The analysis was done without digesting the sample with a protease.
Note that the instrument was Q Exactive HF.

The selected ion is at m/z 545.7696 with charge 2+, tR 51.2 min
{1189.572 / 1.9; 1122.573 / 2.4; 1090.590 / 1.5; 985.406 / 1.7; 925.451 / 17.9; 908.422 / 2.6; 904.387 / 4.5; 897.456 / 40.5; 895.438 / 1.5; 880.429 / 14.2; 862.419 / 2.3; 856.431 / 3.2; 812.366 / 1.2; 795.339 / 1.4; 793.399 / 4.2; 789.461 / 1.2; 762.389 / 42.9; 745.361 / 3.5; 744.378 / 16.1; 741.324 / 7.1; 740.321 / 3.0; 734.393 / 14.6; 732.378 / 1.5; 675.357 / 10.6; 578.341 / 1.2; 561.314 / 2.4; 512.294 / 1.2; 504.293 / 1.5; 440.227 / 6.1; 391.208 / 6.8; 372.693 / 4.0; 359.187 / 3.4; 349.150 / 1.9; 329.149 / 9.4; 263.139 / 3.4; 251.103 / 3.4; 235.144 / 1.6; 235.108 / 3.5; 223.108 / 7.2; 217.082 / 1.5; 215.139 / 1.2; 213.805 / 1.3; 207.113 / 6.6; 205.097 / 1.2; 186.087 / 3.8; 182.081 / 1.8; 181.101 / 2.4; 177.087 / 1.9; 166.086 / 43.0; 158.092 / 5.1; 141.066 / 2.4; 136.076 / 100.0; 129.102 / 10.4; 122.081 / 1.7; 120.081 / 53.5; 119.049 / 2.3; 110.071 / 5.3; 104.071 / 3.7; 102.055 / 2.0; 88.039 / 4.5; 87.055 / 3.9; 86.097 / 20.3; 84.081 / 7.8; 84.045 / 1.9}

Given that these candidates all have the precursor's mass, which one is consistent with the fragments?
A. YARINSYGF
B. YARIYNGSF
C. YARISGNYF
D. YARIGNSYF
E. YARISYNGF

Answer: D

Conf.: 99%
Marked peaks:
ion	m/z
immonium L/I	86.097
immonium N	87.055
immonium F	120.081
immonium Y	136.076
y1	166.086
a2	207.113
int SY-CO	223.108
b2	235.108
int SY	251.103
y2	329.149
b7-H2O++	372.693
b3	391.208
b4	504.293
b5	561.314
b6	675.357
a7	734.393
b7-H2O	744.378
b7-NH3	745.361
b7	762.389
y7	856.431
a8	897.456
b8-NH3	908.422
b8	925.451